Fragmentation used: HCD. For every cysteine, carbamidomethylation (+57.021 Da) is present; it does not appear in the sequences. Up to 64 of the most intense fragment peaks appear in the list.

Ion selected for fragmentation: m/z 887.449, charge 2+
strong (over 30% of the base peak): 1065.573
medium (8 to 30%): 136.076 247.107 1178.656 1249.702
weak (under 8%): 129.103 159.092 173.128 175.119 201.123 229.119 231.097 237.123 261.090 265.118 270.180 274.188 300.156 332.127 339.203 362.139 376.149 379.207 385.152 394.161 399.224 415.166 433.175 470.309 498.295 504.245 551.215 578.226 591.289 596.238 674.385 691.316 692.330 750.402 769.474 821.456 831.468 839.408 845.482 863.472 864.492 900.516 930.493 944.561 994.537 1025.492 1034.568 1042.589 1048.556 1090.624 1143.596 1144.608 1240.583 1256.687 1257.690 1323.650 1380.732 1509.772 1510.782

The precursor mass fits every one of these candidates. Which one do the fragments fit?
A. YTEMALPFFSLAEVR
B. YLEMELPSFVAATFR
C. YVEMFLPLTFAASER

A, peptide YTEMALPFFSLAEVR. Count the b and y ions that match: 12 for A, 1 for B and 1 for C.

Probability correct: 0.99
Peak assignments: y1 175.12, y2 274.19, y6 674.39, y7 821.46, y9 1065.57, y10 1178.66, y11 1249.70, y12 1380.73, y13 1509.77, b2 265.12, b3 394.16, b5 596.24, y9-NH3 1048.56, b2-H2O 247.11, b3-H2O 376.15, b5-H2O 578.23, b6-H2O 691.32, a2 237.12, int SL-CO 173.13, int SL 201.12, int EV 229.12, int TE 231.10, int EM 261.09, int AEV 300.16, int EMA 332.13, int TEM 362.14, int TEMA 433.18, imm(Y) 136.08